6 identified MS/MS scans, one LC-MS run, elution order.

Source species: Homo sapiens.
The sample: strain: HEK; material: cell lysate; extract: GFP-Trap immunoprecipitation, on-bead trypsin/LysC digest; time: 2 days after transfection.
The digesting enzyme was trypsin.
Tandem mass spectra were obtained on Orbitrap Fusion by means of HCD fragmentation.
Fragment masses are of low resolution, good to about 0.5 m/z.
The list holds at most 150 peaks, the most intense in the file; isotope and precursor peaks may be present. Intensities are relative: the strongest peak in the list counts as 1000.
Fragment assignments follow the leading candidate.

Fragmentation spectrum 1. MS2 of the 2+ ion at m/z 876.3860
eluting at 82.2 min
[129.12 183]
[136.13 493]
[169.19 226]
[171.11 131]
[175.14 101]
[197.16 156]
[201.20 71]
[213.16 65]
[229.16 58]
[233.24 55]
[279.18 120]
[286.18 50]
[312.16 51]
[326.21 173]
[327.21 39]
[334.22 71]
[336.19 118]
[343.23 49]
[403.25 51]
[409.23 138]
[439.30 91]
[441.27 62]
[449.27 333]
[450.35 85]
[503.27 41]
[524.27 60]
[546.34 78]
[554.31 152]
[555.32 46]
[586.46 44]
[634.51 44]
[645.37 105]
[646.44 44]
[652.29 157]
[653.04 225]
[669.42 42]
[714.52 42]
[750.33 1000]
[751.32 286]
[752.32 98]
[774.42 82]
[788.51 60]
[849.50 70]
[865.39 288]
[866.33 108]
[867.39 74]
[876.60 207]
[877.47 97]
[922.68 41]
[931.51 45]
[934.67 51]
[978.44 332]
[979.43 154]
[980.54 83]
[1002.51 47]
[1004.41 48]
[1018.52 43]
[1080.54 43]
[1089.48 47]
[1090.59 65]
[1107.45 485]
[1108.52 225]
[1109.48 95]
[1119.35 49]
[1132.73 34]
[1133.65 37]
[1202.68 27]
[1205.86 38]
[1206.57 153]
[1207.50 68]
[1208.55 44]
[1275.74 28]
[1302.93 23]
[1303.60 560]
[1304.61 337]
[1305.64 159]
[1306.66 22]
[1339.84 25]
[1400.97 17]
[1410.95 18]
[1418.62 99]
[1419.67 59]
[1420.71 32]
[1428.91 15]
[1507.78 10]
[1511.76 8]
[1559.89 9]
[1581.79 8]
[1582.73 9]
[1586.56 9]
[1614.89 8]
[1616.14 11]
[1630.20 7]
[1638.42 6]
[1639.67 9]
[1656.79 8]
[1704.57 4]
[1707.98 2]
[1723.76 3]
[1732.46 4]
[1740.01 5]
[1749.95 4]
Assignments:
750.33: y6+
1303.60: y11+
136.13: immonium Y
1107.45: y9+
1304.61: y11+ isotope
449.27: b4+
978.44: y8+
865.39: y7+
751.32: y6+ isotope
1108.52: y9+ isotope
652.29: y11++
979.43: y8+ isotope
1206.57: y10+
554.31: y9++
409.23: y3+
171.11: b2+
866.33: y7+ isotope
645.37: b6+
175.14: y1+
1418.62: y12+
450.35: b4+ isotope
774.42: b7+
546.34: b5+
334.22: b3+
1207.50: y10+ isotope
1090.59: y9-NH3+
524.27: y4+
1419.67: y12+ isotope
1089.48: y9-H2O+
1002.51: b9+
646.44: b6+ isotope
First choice: LGYDPVELDPEDMCR 90%

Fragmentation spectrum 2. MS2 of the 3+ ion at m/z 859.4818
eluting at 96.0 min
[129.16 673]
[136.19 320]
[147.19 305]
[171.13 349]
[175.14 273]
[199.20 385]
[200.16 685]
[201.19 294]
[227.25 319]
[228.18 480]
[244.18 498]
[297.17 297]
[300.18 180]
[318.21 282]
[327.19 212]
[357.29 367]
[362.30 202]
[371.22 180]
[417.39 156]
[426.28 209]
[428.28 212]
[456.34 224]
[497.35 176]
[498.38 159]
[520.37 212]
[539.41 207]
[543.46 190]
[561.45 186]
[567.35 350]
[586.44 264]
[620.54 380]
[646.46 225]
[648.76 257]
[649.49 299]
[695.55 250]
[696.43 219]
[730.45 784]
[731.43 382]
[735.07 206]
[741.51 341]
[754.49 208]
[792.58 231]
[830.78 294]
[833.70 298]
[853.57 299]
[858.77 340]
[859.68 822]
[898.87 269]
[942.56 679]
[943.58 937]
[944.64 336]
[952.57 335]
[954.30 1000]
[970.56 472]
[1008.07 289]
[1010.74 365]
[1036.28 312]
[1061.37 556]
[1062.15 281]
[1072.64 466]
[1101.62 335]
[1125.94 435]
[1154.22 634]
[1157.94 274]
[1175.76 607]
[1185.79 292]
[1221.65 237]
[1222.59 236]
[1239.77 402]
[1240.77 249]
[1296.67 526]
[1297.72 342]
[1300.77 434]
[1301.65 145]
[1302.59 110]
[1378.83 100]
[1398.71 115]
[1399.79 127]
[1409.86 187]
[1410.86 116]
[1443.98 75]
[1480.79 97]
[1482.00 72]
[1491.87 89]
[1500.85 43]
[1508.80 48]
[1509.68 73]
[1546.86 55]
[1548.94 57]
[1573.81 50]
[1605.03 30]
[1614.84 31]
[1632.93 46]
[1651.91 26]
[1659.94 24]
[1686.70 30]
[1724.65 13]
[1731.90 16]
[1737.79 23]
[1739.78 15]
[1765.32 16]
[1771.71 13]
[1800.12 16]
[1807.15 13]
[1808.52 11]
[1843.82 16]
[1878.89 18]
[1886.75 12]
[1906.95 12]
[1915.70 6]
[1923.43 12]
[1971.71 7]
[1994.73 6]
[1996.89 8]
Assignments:
954.30: y19++
1154.22: y23++
1061.37: y21++
1296.67: y12+
1125.94: y22++
1239.77: y11+
620.54: y11++
1010.74: y20++
171.13: b2+
1297.72: y12+ isotope
853.57: precursor-H2O+++
833.70: y16++
175.14: y1+
1240.77: y11+ isotope
1221.65: y11-H2O+
646.46: y5+
456.34: b5+
327.19: b4+
428.28: a5+
539.41: b6-H2O+
543.46: y9++
1409.86: y13+
1410.86: y13+ isotope
1480.79: y14+
1491.87: b17+
1548.94: b18+
First choice: LGVGETLGALNAALGPGGPVWIKETR 99%

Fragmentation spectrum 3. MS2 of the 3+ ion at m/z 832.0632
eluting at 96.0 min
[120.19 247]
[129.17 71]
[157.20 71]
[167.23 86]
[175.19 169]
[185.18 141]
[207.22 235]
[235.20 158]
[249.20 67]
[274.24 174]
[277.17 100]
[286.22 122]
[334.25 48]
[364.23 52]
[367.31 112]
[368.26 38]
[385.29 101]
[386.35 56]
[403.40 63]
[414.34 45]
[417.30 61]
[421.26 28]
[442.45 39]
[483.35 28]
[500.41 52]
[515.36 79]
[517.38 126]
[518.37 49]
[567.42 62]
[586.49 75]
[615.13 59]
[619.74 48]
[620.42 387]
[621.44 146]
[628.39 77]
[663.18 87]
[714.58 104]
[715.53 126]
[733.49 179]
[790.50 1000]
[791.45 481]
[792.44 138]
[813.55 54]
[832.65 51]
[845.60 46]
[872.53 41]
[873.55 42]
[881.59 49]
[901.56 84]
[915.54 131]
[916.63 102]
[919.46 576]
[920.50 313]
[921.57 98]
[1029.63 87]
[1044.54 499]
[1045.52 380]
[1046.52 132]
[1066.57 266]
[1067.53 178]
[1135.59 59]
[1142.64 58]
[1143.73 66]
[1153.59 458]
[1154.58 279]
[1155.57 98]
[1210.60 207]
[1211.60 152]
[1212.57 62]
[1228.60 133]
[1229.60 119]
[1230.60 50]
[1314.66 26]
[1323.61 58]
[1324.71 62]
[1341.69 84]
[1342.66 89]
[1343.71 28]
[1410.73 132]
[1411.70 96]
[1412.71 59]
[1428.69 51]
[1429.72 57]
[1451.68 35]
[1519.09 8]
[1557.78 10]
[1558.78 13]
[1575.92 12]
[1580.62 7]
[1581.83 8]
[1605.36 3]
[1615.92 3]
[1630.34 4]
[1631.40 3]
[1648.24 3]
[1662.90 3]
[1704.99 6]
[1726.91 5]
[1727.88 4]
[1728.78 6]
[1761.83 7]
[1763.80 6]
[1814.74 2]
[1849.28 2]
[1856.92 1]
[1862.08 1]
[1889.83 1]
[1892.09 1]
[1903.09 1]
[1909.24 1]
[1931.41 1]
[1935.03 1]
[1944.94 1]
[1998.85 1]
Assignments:
790.50: y7+ or y14++
919.46: y8+
1044.54: b9+
1153.59: y10+
620.42: y5+
1045.52: b9+ isotope
920.50: y8+ isotope
1154.58: y10+ isotope
1066.57: y9+
120.19: immonium F
733.49: y6+
1067.53: y9+ isotope
274.24: y2+
175.19: y1+
621.44: y5+ isotope
1228.60: b11+
1410.73: b13-H2O+
915.54: b8+
517.38: y4+
286.22: b3+
1229.60: b11+ isotope
367.31: y6++
1411.70: b13-H2O+ isotope
901.56: y8-H2O+
1341.69: b12+
157.20: y1-H2O+
403.40: y3+
417.30: b4+
615.13: b11++
1135.59: y10-H2O+
1323.61: b12-H2O+
1429.72: b13+ isotope
1428.69: b13+
881.59: b16++
518.37: y4+ isotope
872.53: b16-H2O++
1761.83: b16+
1726.91: y15+
1727.88: y15+ isotope
First choice: GDIMITHFEPSISFEGLCNEVR 90%

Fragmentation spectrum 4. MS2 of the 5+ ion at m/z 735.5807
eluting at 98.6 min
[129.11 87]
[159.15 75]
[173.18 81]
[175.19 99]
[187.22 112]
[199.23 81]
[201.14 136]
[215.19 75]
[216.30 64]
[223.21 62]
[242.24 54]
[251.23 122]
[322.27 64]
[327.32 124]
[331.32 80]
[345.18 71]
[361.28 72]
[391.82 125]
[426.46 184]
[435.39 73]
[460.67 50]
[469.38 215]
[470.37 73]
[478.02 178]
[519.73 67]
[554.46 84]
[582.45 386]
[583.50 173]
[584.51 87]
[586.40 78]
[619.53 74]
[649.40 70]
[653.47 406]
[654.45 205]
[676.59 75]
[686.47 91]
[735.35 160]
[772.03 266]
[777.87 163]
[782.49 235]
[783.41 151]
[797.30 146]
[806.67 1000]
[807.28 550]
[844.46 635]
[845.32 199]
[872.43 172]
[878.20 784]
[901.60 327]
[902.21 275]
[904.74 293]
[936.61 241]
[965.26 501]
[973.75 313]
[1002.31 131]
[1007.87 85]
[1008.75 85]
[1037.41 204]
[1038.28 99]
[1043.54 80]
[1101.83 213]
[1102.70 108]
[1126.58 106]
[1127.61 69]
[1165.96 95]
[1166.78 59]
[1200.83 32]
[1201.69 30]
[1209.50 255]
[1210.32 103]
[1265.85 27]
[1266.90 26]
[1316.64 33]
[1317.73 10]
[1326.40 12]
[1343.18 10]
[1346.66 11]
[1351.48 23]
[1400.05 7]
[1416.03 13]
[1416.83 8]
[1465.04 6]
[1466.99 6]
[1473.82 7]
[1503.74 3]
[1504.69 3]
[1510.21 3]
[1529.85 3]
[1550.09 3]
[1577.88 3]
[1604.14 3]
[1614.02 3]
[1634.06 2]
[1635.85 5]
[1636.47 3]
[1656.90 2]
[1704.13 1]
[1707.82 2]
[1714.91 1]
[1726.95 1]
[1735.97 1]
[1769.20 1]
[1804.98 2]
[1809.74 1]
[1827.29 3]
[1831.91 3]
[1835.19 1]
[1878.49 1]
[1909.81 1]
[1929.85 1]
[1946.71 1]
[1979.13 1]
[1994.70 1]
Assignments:
806.67: y20+++
878.20: y22+++
844.46: y21+++
965.26: y25+++
653.47: b6+
582.45: b5+
901.60: y23+++
904.74: y15++
1209.50: y20++
782.49: b7+
469.38: b4+
1101.83: y18++
654.45: b6+ isotope
1037.41: y17++
426.46: b8-H2O++
583.50: b5+ isotope
777.87: y19+++
783.41: b7+ isotope
797.30: y13++
391.82: b7++
327.32: b6++
251.23: b2+
1126.58: b11-H2O+
175.19: y1+
1165.96: y19++
1007.87: y26+++
554.46: a5+
1043.54: b10+
331.32: y2+
619.53: y10++
470.37: b4+ isotope
435.39: b8++
649.40: y16+++
1127.61: b11-H2O+ isotope
322.27: b3+
223.21: a2+
1265.85: y21++
First choice: HLAFLAESCATLSQEQHSQELLAELLTHLERR 90%

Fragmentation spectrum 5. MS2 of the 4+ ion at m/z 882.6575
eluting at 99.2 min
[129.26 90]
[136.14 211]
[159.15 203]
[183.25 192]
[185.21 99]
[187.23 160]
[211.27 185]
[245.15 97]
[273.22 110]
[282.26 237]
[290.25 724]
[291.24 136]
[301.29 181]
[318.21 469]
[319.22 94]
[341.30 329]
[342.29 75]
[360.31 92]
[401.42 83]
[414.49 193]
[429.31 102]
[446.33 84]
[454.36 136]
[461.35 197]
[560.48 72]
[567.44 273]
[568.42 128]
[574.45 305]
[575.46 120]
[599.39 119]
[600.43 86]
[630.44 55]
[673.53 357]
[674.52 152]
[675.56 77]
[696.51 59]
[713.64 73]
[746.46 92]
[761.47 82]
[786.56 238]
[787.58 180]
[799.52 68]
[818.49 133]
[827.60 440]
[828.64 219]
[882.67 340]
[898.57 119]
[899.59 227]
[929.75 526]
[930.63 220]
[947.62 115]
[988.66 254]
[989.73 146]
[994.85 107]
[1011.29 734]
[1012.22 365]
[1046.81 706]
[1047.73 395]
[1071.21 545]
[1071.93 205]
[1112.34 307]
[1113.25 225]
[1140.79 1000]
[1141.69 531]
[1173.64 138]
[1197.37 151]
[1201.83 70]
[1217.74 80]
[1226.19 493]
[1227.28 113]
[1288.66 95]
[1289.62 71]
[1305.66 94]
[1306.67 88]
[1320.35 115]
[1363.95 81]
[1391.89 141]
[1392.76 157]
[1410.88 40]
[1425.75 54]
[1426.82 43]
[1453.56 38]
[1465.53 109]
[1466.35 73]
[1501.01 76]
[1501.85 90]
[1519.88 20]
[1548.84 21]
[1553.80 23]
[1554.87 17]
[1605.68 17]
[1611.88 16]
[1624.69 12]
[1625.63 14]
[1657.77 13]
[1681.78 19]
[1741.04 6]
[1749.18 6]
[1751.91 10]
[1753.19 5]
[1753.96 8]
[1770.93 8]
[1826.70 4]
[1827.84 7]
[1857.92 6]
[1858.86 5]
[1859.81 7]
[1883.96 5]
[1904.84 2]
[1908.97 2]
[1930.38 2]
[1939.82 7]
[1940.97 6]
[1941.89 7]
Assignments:
1140.79: y20++
1011.29: y17++
290.25: a2+
1046.81: y18++
1071.21: y30+++
929.75: y16++
318.21: b2+
827.60: y7+
341.30: y3+
1112.34: y19++
567.44: y5+
828.64: y7+ isotope
136.14: immonium Y
159.15: immonium W
414.49: y7++
187.23: y2-NH3+
1197.37: y21++
1391.89: y26++
1173.64: y10+
454.36: y4+
568.42: y5+ isotope
898.57: y8+
599.39: b5+
947.62: b9+
1465.53: y27++
1288.66: y11+
1305.66: b13+
746.46: b6+
129.26: y1-H2O+
1306.67: b13+ isotope
1501.01: y28++
1289.62: y11+ isotope
1425.75: y12+
1426.82: y12+ isotope
1553.80: y13+
1554.87: y13+ isotope
1857.92: y16+
1858.86: y16+ isotope
First choice: MWPLAFGSGMGLGMAYSNCQHDFQAPYLLHGK 90%

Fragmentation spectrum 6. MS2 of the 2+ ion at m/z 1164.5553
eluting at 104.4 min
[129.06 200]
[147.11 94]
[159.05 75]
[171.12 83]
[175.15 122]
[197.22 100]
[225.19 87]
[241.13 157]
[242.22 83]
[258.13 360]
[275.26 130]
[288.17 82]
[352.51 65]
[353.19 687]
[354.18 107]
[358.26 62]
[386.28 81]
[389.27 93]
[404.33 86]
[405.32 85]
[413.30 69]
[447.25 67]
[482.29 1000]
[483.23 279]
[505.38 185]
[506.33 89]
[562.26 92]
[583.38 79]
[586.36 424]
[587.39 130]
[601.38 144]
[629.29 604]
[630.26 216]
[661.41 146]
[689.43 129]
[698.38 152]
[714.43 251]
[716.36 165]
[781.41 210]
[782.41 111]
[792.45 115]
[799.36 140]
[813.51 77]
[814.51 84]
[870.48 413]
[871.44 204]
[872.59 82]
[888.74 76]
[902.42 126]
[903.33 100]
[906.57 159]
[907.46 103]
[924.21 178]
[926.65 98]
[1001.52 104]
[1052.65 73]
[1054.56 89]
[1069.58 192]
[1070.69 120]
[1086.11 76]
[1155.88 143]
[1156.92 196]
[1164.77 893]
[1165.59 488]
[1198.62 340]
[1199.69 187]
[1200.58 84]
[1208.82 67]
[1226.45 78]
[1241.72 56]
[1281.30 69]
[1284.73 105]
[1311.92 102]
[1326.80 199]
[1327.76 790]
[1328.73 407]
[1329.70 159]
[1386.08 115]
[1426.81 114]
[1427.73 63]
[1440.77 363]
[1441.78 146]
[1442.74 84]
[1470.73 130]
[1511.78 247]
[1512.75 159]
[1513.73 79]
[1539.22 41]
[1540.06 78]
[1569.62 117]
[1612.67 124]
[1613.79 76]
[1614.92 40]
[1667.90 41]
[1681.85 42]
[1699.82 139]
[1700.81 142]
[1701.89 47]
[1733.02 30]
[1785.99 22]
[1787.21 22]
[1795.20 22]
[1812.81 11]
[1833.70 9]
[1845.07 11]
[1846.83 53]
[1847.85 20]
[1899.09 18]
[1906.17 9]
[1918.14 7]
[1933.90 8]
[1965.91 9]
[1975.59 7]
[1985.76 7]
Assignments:
482.29: b4+
1327.76: y11+
353.19: b3+
629.29: b5+
870.48: b8-H2O+
1328.73: y11+ isotope
1440.77: y12+
1198.62: y10+
483.23: b4+ isotope
1511.78: y13+
630.26: b5+ isotope
129.06: y1-H2O+
1069.58: y9+
1199.69: y10+ isotope
505.38: y4+
924.21: y16++
716.36: b6+
906.57: y8+
1512.75: y13+ isotope
698.38: b6-H2O+
1441.78: y12+ isotope
601.38: a5+ or y5-NH3+
1155.88: precursor-H2O++
1700.81: y15+ isotope
799.36: b7-H2O+
1699.82: y15+
275.26: y2+
689.43: y6+
1070.69: y9+ isotope
792.45: y7+
354.18: b3+ isotope
1001.52: b9+
907.46: y8+ isotope
197.22: a2+
147.11: y1+
225.19: b2+
404.33: y3+
386.28: y3-H2O+
1241.72: b11-H2O+
1846.83: y16+
1681.85: y15-H2O+
1847.85: y16+ isotope
First choice: [-17.0265]-QLQEFSTAIEEYNCALTEKK 90%